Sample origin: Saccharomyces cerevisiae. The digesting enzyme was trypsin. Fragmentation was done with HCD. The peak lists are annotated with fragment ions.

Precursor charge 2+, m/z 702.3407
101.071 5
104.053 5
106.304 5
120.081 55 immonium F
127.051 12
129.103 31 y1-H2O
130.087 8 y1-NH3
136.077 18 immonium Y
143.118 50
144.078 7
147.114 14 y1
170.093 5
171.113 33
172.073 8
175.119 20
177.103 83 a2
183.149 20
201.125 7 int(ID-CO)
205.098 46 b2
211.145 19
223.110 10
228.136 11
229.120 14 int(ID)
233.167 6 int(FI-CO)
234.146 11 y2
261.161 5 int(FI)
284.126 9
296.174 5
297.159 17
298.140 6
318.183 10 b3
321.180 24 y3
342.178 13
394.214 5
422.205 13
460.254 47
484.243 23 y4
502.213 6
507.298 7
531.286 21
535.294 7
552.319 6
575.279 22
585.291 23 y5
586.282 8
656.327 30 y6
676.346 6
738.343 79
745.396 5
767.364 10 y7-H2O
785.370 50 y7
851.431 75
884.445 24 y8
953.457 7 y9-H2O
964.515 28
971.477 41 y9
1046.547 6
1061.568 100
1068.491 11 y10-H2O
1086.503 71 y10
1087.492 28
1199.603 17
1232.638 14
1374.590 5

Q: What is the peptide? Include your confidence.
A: GFIDSVEATYSSK
Confidence: high, 99%
Could also be: -
Apparently also in the isolation window: GLGNPLLYDGVER (2+, m/z 701.87): b2 171.11, y1 175.12, b3 228.14, b4 342.18, y4 460.25, b6 552.32, y5 575.28, y6 738.34, y7 851.43, y8 964.52, y9 1061.57, y11 1232.64